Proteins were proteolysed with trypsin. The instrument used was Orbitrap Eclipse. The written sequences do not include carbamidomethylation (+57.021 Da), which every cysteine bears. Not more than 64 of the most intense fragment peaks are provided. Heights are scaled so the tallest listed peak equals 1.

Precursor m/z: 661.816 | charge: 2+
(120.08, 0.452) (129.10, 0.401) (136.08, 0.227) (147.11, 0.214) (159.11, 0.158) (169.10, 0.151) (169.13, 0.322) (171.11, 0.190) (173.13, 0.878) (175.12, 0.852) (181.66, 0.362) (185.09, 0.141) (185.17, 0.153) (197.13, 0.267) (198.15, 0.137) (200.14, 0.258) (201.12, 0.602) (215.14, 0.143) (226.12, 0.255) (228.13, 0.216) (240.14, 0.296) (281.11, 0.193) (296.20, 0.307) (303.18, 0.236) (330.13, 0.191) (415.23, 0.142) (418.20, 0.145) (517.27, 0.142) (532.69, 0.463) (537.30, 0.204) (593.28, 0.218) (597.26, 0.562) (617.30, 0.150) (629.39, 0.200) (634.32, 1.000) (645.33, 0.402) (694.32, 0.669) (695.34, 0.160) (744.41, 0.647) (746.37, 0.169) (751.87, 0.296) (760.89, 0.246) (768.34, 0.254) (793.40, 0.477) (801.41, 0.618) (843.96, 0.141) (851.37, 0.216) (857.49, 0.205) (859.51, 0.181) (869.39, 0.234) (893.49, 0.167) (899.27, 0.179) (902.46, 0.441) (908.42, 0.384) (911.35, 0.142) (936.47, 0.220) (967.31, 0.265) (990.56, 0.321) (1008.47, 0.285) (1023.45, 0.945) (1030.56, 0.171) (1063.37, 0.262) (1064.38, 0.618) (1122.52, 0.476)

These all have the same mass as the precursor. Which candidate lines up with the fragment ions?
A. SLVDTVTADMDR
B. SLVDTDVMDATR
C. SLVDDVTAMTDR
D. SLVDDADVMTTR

C

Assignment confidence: 0.99
Ions assigned:
173.13  a2
175.12  y1
201.12  b2
330.13  internal-VDD
415.23  b4
593.28  y5
694.32  y6
793.40  y7
801.41  b8
908.42  y8
1023.45  y9
1122.52  y10